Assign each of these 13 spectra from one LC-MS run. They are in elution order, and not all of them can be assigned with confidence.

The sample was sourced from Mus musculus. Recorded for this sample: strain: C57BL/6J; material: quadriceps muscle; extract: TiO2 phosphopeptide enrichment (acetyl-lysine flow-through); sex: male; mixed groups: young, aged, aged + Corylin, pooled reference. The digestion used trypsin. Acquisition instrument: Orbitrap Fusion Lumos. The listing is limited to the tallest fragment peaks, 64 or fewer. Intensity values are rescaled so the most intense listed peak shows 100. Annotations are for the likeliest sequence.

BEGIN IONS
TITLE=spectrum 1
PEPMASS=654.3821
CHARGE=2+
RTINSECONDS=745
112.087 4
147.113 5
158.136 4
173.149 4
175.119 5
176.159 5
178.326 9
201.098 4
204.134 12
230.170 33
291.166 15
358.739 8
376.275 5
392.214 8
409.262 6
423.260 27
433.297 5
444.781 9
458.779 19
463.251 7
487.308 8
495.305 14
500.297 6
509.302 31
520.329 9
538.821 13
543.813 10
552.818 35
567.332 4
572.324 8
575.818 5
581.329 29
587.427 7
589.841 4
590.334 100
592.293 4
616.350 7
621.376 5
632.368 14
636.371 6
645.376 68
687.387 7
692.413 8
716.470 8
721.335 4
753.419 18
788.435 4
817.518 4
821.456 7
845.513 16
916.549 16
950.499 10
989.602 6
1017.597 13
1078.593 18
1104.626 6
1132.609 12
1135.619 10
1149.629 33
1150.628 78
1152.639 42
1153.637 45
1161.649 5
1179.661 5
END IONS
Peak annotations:
376.275,y(1) +K[+229.1629]
433.297,y(2) +G
520.329,y(3) +S
621.376,y(4) +T
692.413,y(5) +A
821.456,y(6) +E
950.499,y(7) +E
487.308,b(2) +K[+229.1629]E
616.350,b(3) +E
687.387,b(4) +A
788.435,b(5) +T
645.376,precursor-H2O++
230.170,intact tag
Call: K[+229.1629]EEATSGK[+229.1629], probability 0.70; else [+229.1629]-KEEATSGK[+229.1629], probability 0.20
The peaks do not settle the modification site.

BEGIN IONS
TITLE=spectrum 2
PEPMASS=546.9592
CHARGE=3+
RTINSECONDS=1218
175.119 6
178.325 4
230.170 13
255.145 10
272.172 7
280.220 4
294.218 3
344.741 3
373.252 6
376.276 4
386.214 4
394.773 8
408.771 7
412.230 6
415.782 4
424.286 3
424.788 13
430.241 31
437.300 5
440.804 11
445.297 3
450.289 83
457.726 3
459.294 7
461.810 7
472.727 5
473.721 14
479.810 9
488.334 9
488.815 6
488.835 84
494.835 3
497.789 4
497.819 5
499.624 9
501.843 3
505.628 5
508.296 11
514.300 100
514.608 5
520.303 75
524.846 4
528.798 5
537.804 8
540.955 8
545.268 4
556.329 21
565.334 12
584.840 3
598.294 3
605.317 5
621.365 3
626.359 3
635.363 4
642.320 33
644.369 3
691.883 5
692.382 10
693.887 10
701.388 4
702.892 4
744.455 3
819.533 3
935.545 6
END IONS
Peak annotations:
175.119,y(1) +R
272.172,y(2) +P
294.218,b(1)++ +[+229.1629]-K[+229.1629]
344.741,b(2)++ +T
373.252,b(3)++ +G
408.771,b(4)++ +A
459.294,b(5)++ +T
565.334,b(7)++ +PN[+0.9840]
255.145,y(2)-NH3
412.230,y(4)-H3PO4
450.289,b(5)-H2O++
556.329,b(7)-H2O++
584.840,b(8)-H2O++
635.363,b(9)-H3PO4++
514.300,precursor-H3PO4+++
540.955,precursor-H2O+++
230.170,intact tag
Call: [+229.1629]-K[+229.1629]TGATPN[+0.9840]GT[+79.9663]PR, probability 0.70; else something else, probability 0.30

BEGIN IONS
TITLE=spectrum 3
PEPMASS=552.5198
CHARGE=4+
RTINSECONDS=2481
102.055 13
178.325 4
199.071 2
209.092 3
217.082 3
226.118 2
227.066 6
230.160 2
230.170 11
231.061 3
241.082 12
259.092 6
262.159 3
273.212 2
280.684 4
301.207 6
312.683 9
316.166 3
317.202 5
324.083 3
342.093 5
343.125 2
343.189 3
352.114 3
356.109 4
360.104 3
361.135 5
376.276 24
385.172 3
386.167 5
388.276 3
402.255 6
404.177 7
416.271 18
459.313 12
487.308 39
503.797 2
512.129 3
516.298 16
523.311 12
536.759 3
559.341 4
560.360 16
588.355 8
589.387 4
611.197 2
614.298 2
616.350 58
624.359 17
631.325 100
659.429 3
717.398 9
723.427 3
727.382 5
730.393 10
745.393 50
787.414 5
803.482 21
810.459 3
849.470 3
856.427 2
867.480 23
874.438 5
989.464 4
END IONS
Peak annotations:
376.276,y(1) +K[+229.1629]
523.311,y(2) +M[+15.9949]
262.159,y(2)++
624.359,y(3) +T
312.683,y(3)++
723.427,y(4) +V
810.459,y(5) +S
867.480,y(6) +G
301.207,b(1) +[+229.1629]-A
402.255,b(2) +T
516.298,b(3) +N
631.325,b(4) +D
730.393,b(5) +V
787.414,b(6) +G
989.464,b(8) +SD
459.313,y(2)-CH4SO
230.160,y(2)-CH4SO++
560.360,y(3)-CH4SO
280.684,y(3)-CH4SO++
659.429,y(4)-CH4SO
803.482,y(6)-CH4SO
849.470,y(6)-H2O
614.298,b(4)-NH3
273.212,a(1)
361.135,internal GSDT
386.167,internal NDVG
230.170,intact tag
Call: [+229.1629]-ATNDVGSDTC[+45.9877]VGSVTM[+15.9949]K[+229.1629] at M+2, probability 0.99
Organism: Mus musculus

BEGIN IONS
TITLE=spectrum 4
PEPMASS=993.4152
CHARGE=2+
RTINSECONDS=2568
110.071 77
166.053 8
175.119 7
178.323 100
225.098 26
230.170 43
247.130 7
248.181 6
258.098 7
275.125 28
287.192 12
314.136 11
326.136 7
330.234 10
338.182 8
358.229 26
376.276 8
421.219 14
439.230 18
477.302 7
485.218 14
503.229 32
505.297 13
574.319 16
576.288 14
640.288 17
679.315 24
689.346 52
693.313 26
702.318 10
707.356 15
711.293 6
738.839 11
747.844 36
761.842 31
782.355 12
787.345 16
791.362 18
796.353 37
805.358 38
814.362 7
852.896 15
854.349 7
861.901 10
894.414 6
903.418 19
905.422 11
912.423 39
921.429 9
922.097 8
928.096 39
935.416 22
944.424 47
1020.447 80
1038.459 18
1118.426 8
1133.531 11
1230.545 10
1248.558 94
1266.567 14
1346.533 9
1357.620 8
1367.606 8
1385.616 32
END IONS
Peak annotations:
166.053,y(1) +M[+15.9949]
503.229,y(4) +HSL
640.288,y(5) +H
287.192,b(1) +[+229.1629]-G
358.229,b(2) +A
505.297,b(3) +F
707.356,b(5) +SD
1118.426,b(8) +S[+79.9663]ED
1346.533,b(10) +ID
854.349,b(13)++ +HHS
439.230,y(4)-CH4SO
485.218,y(4)-H2O
576.288,y(5)-CH4SO
574.319,b(4)-H2O
689.346,b(5)-H2O
905.422,b(7)-H3PO4
1020.447,b(8)-H3PO4
1133.531,b(9)-H3PO4
1248.558,b(10)-H3PO4
1385.616,b(11)-H3PO4
693.313,b(11)-H3PO4++
761.842,b(12)-H3PO4++
805.358,b(13)-H3PO4++
861.901,b(14)-H3PO4++
330.234,a(2)
477.302,a(3)
944.424,precursor-H3PO4++
225.098,internal HS
247.130,internal HH-CO
275.125,internal HH
338.182,internal HSL
110.071,immonium H
230.170,intact tag
Call: [+229.1629]-GAFSDS[+79.9663]EDIDHHSLM[+15.9949], probability 0.90; else [+229.1629]-GAFS[+79.9663]DSEDIDHHSLM[+15.9949], probability 0.05
The peaks do not settle the modification site.
Organism: Mus musculus

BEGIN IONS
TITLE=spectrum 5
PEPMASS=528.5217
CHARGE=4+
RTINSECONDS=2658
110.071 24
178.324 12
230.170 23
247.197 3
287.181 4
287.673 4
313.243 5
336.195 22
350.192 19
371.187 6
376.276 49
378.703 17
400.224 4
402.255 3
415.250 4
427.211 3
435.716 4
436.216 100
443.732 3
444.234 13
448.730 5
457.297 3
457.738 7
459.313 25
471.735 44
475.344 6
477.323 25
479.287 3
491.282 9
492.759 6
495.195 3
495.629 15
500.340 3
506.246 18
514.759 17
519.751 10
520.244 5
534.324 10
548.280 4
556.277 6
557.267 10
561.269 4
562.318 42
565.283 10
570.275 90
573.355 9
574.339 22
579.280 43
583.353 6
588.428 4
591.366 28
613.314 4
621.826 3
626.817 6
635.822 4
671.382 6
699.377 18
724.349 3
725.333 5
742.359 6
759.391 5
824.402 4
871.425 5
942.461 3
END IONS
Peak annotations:
376.276,y(1) +K[+229.1629]
477.323,y(2) +T
591.366,y(3) +N
491.282,b(2) +[+229.1629]-FN
562.318,b(3) +A
699.377,b(4) +H
350.192,b(4)++
378.703,b(5)++ +G
871.425,b(6) +D
436.216,b(6)++
942.461,b(7) +A
471.735,b(7)++
579.280,b(9)++ +NT
635.822,b(10)++ +I
459.313,y(2)-H2O
573.355,y(3)-H2O
574.339,y(3)-NH3
287.181,y(3)-H2O++
287.673,y(3)-NH3++
427.211,b(6)-H2O++
519.751,b(8)-H2O++
520.244,b(8)-NH3++
570.275,b(9)-H2O++
626.817,b(10)-H2O++
534.324,a(3)
671.382,a(4)
110.071,immonium H
230.170,intact tag
Call: [+229.1629]-FNAHGDANTIVC[+45.9877]NTK[+229.1629] at M+2, probability 0.99
Organism: Mus musculus

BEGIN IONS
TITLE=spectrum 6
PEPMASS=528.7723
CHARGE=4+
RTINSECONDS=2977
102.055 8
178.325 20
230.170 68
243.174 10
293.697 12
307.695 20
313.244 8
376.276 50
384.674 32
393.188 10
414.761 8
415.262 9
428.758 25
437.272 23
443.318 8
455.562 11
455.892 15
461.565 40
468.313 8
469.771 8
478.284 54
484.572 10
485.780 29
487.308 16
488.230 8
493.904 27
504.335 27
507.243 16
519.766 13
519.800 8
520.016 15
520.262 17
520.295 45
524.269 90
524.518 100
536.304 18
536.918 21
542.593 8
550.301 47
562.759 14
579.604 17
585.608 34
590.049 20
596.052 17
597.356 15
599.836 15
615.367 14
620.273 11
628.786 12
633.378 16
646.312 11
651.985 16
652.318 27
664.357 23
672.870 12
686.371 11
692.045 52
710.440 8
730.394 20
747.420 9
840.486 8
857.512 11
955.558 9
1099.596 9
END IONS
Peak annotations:
376.276,y(1) +K[+229.1629]
504.335,y(2) +Q
393.188,y(4)++ +NE[+37.9469]
507.243,y(6)++ +VE
628.786,y(8)++ +NE
243.174,b(2)++ +[+229.1629]-VR
307.695,b(3)++ +E
428.758,b(5)++ +LE
485.780,b(6)++ +N
1099.596,b(7) +E
550.301,b(7)++
599.836,b(8)++ +V
664.357,b(9)++ +E
487.308,y(2)-NH3
384.674,y(4)-NH3++
562.759,y(7)-H2O++
620.273,y(8)-NH3++
468.313,b(2)-NH3
597.356,b(3)-NH3
710.440,b(4)-NH3
524.269,precursor-H2O++++
524.518,precursor-NH3++++
102.055,immonium E
230.170,intact tag
Call: [+229.1629]-VRELENEVENEQK[+229.1629] with a calcium ion in place of two protons (+37.947 Da); the site is not settled, probability 0.90
Organism: Mus musculus

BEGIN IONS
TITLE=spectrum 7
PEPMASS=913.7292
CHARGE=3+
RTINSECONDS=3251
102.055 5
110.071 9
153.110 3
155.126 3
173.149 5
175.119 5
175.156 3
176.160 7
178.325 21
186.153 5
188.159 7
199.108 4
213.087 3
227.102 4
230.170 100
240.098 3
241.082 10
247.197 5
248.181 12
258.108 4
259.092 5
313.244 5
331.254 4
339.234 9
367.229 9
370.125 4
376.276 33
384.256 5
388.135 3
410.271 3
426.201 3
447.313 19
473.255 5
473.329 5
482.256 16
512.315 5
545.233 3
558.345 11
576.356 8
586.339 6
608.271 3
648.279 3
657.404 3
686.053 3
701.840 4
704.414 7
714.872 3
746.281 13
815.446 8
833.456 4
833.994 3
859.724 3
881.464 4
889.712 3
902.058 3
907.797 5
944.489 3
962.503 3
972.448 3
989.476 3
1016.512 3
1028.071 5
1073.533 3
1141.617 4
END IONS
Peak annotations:
376.276,y(1) +K[+229.1629]
447.313,y(2) +A
576.356,y(3) +E
367.229,b(1) +[+229.1629]-H
482.256,b(2) +D
746.281,b(4) +C[+45.9877]D
972.448,b(6) +LL
558.345,y(3)-H2O
339.234,a(1)
370.125,internal EEE-H2O
388.135,internal EEE
102.055,immonium E
110.071,immonium H
230.170,intact tag
Call: [+229.1629]-HDC[+45.9877]DLLREQY[+79.9663]EEEM[+15.9949]EAK[+229.1629] at M+1, probability 0.50; else [+229.1629]-HDC[+45.9877]DLLREQ[+0.9840]Y[+79.9663]EEEM[+15.9949]EAK[+229.1629], probability 0.30; else something else, probability 0.20
Deamidation and a 13C precursor both add about 1 Da.

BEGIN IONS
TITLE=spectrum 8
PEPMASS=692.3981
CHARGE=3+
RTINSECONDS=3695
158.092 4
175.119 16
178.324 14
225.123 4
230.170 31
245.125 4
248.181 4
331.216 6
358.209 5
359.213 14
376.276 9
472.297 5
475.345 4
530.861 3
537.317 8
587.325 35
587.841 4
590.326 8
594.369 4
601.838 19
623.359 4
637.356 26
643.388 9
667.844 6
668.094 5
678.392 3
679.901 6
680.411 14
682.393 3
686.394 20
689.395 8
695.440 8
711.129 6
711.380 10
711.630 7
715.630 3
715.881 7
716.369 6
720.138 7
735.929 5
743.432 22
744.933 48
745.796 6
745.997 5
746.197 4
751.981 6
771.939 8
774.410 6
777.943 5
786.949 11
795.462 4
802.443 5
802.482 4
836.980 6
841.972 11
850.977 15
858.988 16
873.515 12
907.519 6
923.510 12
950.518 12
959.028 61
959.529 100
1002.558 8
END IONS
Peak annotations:
175.119,y(1) +R
590.326,y(5)
689.395,y(6) +V
802.482,y(7) +L
873.515,y(8) +A
1002.558,y(9) +E
680.411,y(10)++ +K[+229.1629]
744.933,y(11)++ +E
802.443,y(12)++ +D
858.988,y(13)++ +L
359.213,b(1) +[+229.1629]-Q[+0.9840]
472.297,b(2) +L
587.325,b(3) +D
716.369,b(4) +E
537.317,b(5)++ +K[+229.1629]
601.838,b(6)++ +E
637.356,b(7)++ +A
743.432,b(9)++ +LV
786.949,b(10)++ +S
850.977,b(11)++ +Q
907.519,b(12)++ +L
158.092,y(1)-NH3
245.125,y(2)-NH3
358.209,y(3)-NH3
735.929,y(11)-H2O++
777.943,b(10)-H2O++
841.972,b(11)-H2O++
331.216,a(1)
686.394,precursor-H2O+++
230.170,intact tag
Call: [+229.1629]-Q[+0.9840]LDEK[+229.1629]EALVSQLSR, probability 0.99
Organism: Mus musculus

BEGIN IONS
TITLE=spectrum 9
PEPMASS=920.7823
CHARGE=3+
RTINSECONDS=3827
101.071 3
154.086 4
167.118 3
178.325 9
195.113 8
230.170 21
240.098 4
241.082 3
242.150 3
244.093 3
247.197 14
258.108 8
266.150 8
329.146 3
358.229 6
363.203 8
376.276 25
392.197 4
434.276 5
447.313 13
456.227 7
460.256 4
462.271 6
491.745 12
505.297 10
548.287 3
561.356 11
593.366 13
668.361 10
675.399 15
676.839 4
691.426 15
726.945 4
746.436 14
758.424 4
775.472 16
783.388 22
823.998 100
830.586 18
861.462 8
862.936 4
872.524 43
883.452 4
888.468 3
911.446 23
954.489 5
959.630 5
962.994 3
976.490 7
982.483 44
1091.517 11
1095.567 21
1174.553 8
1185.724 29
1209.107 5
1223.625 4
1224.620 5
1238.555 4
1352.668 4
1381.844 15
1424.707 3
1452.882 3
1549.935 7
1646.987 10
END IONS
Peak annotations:
376.276,y(1) +K[+229.1629]
447.313,y(2) +A
561.356,y(3) +N
675.399,y(4) +N
746.436,y(5) +A
861.462,y(6) +D
976.490,y(7) +D
1091.517,y(8) +D
1238.555,y(9) +M[+15.9949]
358.229,b(1) +[+229.1629]-Q
505.297,b(2) +F
668.361,b(3) +Y
783.388,b(4) +D
911.446,b(5) +Q
982.483,b(6) +A
1095.567,b(7) +L
1223.625,b(8) +Q
1352.668,b(9) +Q[+0.9840]
1174.553,y(9)-CH4SO
883.452,a(5)
954.489,a(6)
329.146,internal QQ[+0.9840]A
101.071,immonium Q
230.170,intact tag
1224.620,b(8) M+1
Call: [+229.1629]-QFYDQALQQ[+0.9840]AVM[+15.9949]DDDANNAK[+229.1629], probability 0.60; else [+229.1629]-QFYDQALQ[+0.9840]QAVM[+15.9949]DDDANNAK[+229.1629], probability 0.30; else [+229.1629]-QFYDQALQQAVM[+15.9949]DDDANNAK[+229.1629] at M+1, probability 0.05
Organism: Mus musculus

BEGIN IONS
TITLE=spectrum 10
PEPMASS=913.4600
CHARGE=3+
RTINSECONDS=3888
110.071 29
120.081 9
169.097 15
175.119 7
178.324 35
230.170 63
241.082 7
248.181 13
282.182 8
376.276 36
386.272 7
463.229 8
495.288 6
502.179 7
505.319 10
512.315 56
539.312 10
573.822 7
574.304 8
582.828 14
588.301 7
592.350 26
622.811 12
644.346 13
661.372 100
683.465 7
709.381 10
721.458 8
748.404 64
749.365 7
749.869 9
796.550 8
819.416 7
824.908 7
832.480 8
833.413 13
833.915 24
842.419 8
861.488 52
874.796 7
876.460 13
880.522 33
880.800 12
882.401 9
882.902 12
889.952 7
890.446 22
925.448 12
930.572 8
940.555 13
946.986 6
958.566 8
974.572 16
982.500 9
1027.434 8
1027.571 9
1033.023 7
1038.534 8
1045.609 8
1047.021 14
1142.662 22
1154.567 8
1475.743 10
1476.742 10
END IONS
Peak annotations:
376.276,y(1) +K[+229.1629]
505.319,y(2) +E
592.350,y(3) +S
386.272,b(1) +[+229.1629]-R
958.566,b(7)
842.419,b(14)++
512.315,b(3)-H2O
940.555,b(7)-H2O
539.312,b(8)-H2O++
582.828,b(9)-H2O++
749.365,b(12)-H2O++
833.413,b(14)-H2O++
889.952,b(15)-H2O++
890.446,b(15)-NH3++
946.986,b(16)-NH3++
930.572,a(7)
282.182,internal PAI
502.179,internal PSC[+45.9877]PA
110.071,immonium H
120.081,immonium F
230.170,intact tag
749.869,b(12)-H2O++ M+1
833.915,b(14)-H2O++ M+1
Call: [+229.1629]-RGSPAFLHSPSC[+45.9877]PAIISC[+45.9877]SEK[+229.1629] at M+1, probability 0.85; else something else, probability 0.15
Organism: Mus musculus

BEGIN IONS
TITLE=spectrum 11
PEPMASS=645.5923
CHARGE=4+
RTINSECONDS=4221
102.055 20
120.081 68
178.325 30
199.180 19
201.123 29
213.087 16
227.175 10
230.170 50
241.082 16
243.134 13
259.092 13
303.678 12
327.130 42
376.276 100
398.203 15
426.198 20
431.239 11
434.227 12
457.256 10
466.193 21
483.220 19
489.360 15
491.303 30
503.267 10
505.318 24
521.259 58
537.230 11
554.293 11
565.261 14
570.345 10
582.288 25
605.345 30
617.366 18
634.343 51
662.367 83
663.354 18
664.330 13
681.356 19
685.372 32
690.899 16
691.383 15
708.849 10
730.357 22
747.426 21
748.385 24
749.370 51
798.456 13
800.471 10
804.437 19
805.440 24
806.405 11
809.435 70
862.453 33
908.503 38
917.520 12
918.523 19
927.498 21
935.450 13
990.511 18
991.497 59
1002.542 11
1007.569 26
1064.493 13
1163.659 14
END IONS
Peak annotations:
376.276,y(1) +K[+229.1629]
491.303,y(2) +D
605.345,y(3) +N
662.367,y(4) +G
809.435,y(5) +F
908.503,y(6) +V
1007.569,y(7) +V
1163.659,y(9) +GV
434.227,b(2) +[+229.1629]-GM[+15.9949]
521.259,b(3) +S
634.343,b(4) +L
749.370,b(5) +N[+0.9840]
862.453,b(6) +L
991.497,b(7) +E
570.345,b(4)-CH4SO
685.372,b(5)-CH4SO
798.456,b(6)-CH4SO
927.498,b(7)-CH4SO
201.123,internal SL
213.087,internal PD
243.134,internal LE
327.130,internal PDN
426.198,internal PDNV
483.220,internal PDNVG
582.288,internal PDNVGV
102.055,immonium E
120.081,immonium F
230.170,intact tag
Call: [+229.1629]-GM[+15.9949]SLN[+0.9840]LEPDNVGVVVFGNDK[+229.1629], probability 0.95
Organism: Mus musculus

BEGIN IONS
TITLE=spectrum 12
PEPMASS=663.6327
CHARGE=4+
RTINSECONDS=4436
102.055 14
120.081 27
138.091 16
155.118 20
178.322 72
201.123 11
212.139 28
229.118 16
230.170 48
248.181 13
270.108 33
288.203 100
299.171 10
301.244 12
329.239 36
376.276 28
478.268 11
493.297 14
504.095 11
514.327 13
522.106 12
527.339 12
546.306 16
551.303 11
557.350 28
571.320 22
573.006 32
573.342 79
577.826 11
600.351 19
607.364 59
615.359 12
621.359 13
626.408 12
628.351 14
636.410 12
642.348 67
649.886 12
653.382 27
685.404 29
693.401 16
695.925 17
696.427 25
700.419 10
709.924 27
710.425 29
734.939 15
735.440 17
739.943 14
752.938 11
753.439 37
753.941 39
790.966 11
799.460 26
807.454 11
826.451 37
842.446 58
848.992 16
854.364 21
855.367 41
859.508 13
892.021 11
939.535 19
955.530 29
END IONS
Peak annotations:
288.203,y(2) +IR
571.320,y(5) +PAD
514.327,y(7)++ +K[+229.1629]V
600.351,y(9)++ +GD
649.886,y(10)++ +V
685.404,y(11)++ +A
734.939,y(12)++ +V
799.460,y(13)++ +E
848.992,y(14)++ +V
557.350,b(3) +[+229.1629]-DIV
842.446,b(6) +P[+15.9949]GD
955.530,b(7) +I
102.055,immonium E
230.170,intact tag
735.440,y(12)++ M+1
Call: [+229.1629]-DIVP[+15.9949]GDIVEVAVGDK[+229.1629]VPADIR, probability 0.35; else [+229.1629]-DIVP[+15.9949]GDIVEVAVGDK[+229.1629]VPADLR, probability 0.35; else something else, probability 0.30
The I/L forms fit the peaks equally well.

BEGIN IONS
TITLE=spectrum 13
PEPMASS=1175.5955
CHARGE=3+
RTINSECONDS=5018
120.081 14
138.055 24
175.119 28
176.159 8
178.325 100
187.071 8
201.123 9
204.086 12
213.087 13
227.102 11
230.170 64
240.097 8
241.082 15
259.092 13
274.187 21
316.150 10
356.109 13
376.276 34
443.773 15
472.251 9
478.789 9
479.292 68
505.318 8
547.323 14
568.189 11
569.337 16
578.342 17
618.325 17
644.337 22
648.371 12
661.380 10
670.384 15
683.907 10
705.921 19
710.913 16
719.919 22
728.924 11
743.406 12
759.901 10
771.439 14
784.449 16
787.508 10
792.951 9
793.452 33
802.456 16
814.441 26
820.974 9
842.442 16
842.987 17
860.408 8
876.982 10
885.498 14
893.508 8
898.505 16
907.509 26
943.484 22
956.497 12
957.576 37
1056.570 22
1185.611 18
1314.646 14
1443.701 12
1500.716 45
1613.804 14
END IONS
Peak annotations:
316.150,y(3) +PEA
472.251,y(4) +R
644.337,y(6) +TA
743.406,y(7) +V
814.441,y(8) +A
943.484,y(9) +E
1056.570,y(10) +L
1185.611,y(11) +E
1314.646,y(12) +E
1443.701,y(13) +E
1500.716,y(14) +G
1613.804,y(15) +L
787.508,b(3) +[+229.1629]-AEK[+229.1629]
842.442,b(11)++
956.497,b(13)++ +VE
957.576,b(5)-H3PO4
479.292,b(5)-H3PO4++
578.342,b(7)-H3PO4++
618.325,b(7)-H2O++
670.384,b(9)-H3PO4++
719.919,b(10)-H3PO4++
759.901,b(10)-H2O++
793.452,b(11)-H3PO4++
842.987,b(12)-H3PO4++
907.509,b(13)-H3PO4++
187.071,internal GE
201.123,internal VT
227.102,internal PE
241.082,internal EE-H2O
259.092,internal EE
120.081,immonium F
230.170,intact tag
Call: [+229.1629]-AEK[+229.1629]TS[+79.9663]PTPSVFVELGEEELEAVTARPEA, probability 0.85; else [+229.1629]-AEK[+229.1629]T[+79.9663]SPTPSVFVELGEEELEAVTARPEA, probability 0.10
The peaks do not settle the modification site.
Organism: Mus musculus